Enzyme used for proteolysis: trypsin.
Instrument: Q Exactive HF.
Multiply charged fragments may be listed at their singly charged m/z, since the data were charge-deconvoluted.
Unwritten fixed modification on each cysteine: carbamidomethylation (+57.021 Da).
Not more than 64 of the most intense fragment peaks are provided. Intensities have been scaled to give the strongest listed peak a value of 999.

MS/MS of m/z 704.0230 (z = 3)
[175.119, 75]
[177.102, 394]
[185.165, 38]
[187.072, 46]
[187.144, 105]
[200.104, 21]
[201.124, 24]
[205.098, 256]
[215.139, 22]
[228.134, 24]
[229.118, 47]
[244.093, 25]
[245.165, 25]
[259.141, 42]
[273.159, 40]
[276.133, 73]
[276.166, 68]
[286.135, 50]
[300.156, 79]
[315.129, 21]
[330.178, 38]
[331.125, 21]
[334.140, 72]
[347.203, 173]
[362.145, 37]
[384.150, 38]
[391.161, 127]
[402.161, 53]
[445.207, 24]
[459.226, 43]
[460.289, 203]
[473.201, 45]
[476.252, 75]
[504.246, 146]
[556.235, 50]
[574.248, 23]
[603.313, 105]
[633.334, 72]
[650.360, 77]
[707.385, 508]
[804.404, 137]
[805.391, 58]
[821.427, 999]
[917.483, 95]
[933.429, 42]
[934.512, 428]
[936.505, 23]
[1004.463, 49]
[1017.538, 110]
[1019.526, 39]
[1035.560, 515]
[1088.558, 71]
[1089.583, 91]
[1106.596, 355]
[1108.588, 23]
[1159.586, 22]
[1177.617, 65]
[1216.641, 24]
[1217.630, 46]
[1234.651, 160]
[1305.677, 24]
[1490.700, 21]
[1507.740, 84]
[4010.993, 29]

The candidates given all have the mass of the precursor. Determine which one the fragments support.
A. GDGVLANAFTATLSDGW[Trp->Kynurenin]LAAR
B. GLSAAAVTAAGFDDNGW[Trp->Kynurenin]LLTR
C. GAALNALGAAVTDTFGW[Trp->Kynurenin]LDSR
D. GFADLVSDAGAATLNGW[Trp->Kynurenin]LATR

GFADLVSDAGAATLNGW[Trp->Kynurenin]LATR (D).

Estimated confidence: 0.90
Annotation:
175.119  y_1
177.102  a_2
187.072  AD internal
187.144  TL-CO internal
200.104  AGA internal
201.124  DL-CO internal
205.098  b_2
215.139  TL internal
228.134  LN internal
229.118  DL internal
244.093  DAG internal
259.141  y_2-NH3
276.133  b_3
276.166  y_2
300.156  ADL internal
315.129  DAGA internal
330.178  y_3-NH3
331.125  SDAG internal
334.140  FAD internal
347.203  y_3
362.145  NGW[Trp->Kynurenin] internal
391.161  b_4
460.289  y_4
476.252  a_5
504.246  b_5
603.313  b_6
633.334  y_5-NH3
650.360  y_5
707.385  y_6
804.404  y_7-NH3
821.427  y_7
917.483  y_8-NH3
933.429  b_10
934.512  y_8
1004.463  b_11
1017.538  y_9-H2O
1035.560  y_9
1089.583  y_10-NH3
1106.596  y_10
1177.617  y_11
1216.641  y_12-H2O
1217.630  y_12-NH3
1234.651  y_12
1305.677  y_13
1490.700  y_15-NH3
1507.740  y_15